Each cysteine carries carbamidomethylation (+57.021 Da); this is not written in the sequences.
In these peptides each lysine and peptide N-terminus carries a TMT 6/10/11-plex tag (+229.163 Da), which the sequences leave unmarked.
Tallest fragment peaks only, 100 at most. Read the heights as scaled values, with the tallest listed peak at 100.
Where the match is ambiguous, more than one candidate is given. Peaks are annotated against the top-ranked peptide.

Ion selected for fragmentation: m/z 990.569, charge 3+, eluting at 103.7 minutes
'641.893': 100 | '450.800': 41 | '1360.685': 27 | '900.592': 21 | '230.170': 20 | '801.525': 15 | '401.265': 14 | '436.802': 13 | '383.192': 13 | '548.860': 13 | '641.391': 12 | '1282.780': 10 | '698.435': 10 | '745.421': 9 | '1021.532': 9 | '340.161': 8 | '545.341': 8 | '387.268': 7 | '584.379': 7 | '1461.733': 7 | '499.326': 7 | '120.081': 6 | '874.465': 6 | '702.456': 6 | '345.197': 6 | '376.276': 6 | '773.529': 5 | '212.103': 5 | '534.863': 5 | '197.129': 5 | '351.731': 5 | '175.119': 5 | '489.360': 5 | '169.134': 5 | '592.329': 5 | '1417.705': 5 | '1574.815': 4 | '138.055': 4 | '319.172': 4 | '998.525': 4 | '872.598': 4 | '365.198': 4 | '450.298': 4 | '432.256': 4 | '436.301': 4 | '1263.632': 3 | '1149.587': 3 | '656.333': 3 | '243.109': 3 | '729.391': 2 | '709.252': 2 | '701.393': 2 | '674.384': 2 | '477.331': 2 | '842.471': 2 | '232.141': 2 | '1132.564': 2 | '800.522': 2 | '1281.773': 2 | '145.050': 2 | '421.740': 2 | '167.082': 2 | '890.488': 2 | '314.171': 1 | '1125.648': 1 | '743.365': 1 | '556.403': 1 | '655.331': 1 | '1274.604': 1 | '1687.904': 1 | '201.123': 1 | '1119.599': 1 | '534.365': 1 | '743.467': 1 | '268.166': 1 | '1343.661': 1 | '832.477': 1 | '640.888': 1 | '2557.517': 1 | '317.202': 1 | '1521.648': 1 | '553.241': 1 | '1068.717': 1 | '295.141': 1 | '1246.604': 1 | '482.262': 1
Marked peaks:
  120.081 imm(F)
  169.134 int(VP-CO)
  175.119 y1
  197.129 int(VP)
  201.123 int(LS)
  212.103 int(PN)
  230.170 whole tag
  232.141 y2
  243.109 int(NQ)
  268.166 int(PVA)
  314.171 int(AEL)
  317.202 a1
  319.172 y3
  340.161 int(PNQ)
  345.197 b1
  351.731 b2(2+)
  383.192 int(PVAD)
  401.265 b3(2+)
  432.256 y4
  450.800 b4(2+)
  499.326 b5(2+)
  545.341 y5
  548.860 b6(2+)
  556.403 int(KVV)
  584.379 b7(2+)
  641.893 b8(2+)
  674.384 y6
  698.435 b9(2+)
  702.456 b2
  745.421 y7
  773.529 a3
  801.525 b3
  872.598 a4
  874.465 y8
  900.592 b4
  1021.532 y9
  1132.564 y10-NH3
  1149.587 y10
  1246.604 y11-NH3
  1263.632 y11
  1282.780 b8
  1343.661 y12-NH3
  1360.685 y12
  1461.733 y13
  1574.815 y14
  1687.904 y15
Putative peptide: DKVVPVADIITPNQFEAELLSGR (probable)
Mods: only the fixed ones
Calculated mass: 2968.6639 Da
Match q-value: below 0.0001
Protein match: Pyridoxal kinase (Pdxk, Q8K183)
Measured neutral mass: 2968.685 Da

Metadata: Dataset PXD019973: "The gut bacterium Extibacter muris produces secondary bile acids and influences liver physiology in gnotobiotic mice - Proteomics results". This sample is of Mus musculus origin. Recorded for this sample: material: liver. The digesting enzyme was trypsin. Recorded on Q Exactive HF.